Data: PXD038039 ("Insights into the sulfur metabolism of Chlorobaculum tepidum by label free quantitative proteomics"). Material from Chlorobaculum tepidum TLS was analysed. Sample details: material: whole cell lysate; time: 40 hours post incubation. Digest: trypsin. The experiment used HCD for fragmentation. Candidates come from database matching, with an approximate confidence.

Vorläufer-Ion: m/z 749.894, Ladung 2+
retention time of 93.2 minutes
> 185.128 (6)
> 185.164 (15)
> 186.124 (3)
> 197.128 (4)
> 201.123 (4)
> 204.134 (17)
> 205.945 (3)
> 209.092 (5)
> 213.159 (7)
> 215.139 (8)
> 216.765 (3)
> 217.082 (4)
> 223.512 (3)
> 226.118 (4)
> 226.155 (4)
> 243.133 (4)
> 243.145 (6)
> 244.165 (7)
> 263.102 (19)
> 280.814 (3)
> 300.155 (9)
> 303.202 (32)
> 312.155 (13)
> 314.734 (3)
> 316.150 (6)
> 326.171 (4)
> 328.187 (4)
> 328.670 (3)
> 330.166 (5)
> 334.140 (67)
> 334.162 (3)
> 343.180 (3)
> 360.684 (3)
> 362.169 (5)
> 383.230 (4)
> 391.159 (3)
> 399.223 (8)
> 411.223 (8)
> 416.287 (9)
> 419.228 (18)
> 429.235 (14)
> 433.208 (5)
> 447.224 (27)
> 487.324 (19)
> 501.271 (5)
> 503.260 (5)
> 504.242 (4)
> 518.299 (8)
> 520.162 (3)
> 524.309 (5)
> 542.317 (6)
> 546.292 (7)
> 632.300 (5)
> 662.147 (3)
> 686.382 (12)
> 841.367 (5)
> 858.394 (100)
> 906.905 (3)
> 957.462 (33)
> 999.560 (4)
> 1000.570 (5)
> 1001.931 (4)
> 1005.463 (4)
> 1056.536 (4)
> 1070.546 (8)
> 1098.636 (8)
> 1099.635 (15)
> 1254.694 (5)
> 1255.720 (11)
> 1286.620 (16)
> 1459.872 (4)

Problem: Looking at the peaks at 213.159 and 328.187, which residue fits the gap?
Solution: A gap of 115.028 fits aspartate (D), residue mass 115.027.

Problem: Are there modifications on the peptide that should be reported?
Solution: Negative.

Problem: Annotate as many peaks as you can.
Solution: [(503.26, "y4"), (632.30, "y5 +E"), (858.39, "y7 +PE"), (957.46, "y8 +V"), (1070.55, "y9 +L"), (1286.62, "y11 +DT"), (213.16, "b2 +LV"), (328.19, "b3 +D"), (429.24, "b4 +T"), (542.32, "b5 +L"), (841.37, "y7-NH3"), (411.22, "b4-H2O"), (524.31, "b5-H2O"), (185.16, "a2"), (312.16, "int. DTL-H2O"), (316.15, "int. VDT"), (326.17, "int. VPE"), (330.17, "int. DTL")]

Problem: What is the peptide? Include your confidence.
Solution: LVDTLVPEEQAER (confidence 0.99)

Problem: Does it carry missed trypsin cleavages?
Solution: No.

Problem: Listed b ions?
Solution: b2, b3, b4 and b5.

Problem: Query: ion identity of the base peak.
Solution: The m/z 858.394 peak is y7, meaning the last 7 residues (PEEQAER), charge 1+.